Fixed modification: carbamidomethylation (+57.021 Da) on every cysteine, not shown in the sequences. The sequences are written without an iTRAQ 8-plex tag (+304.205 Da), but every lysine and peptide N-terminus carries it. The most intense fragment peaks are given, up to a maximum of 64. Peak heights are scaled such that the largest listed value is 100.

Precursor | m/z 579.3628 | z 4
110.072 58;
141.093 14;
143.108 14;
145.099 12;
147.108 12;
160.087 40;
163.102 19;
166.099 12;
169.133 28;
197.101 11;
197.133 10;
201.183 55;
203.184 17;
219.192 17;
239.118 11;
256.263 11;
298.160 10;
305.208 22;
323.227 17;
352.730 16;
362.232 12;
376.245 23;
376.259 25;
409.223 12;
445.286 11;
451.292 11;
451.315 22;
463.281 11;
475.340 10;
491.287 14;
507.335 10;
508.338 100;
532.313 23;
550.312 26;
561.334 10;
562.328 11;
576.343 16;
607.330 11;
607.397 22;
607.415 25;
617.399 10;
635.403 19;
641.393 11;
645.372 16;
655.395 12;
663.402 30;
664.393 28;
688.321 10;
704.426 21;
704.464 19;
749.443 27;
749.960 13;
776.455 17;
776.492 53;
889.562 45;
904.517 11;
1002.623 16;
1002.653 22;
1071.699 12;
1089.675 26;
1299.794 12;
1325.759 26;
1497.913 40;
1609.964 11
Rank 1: ASSLILLSHTLGLPVGK
Probability: 99%
Modified residues: only the fixed ones; Molecular formula: C92[13C]14H184N26[15N]2O28; Calculated monoisotopic mass: 2313.4245 Da; Precursor mass error: -1.0 ppm; Explained intensity: 49%; Backbone bonds with an ion: 14 of 16; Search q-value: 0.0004; Measured neutral mass: 2313.422 Da
Labelled peaks:
| m/z | ion |
|---|---|
| 508.338 | y2 |
| 110.072 | imm H |
| 776.492 | b5 |
| 889.562 | b6 |
| 1497.913 | b12 |
| 663.402 | b4 |
| 664.393 | b10^2 |
| 749.443 | b12^2 |
| 550.312 | b3 |
| 1089.675 | b8 |
| 607.415 | y3 |
| 376.245 | b1 |
| 532.313 | b3-H2O |
| 451.315 | y1 |
| 1002.653 | b7 |
| 704.426 | y11-H2O^2 |
| 635.403 | a4 |
| 704.464 | y4 |
| 352.730 | y4^2 |
| 655.395 | b10-H2O^2 |
| 463.281 | b2 |

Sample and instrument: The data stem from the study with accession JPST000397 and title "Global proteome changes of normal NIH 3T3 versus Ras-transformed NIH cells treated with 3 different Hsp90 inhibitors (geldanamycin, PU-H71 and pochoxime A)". The sample is from Mus musculus. Sample conditions: material: cultured fibroblast cells; time: 24 h treatment; medium: DMEM with 10% fetal bovine serum; mixed in run: normal NIH-3T3 and Ras-transformed NIH-3T3 cells treated with vehicle (DMSO), geldanamycin, PU-H71 or pochoxime A. Protease used: trypsin. Acquisition was done on TripleTOF 5600.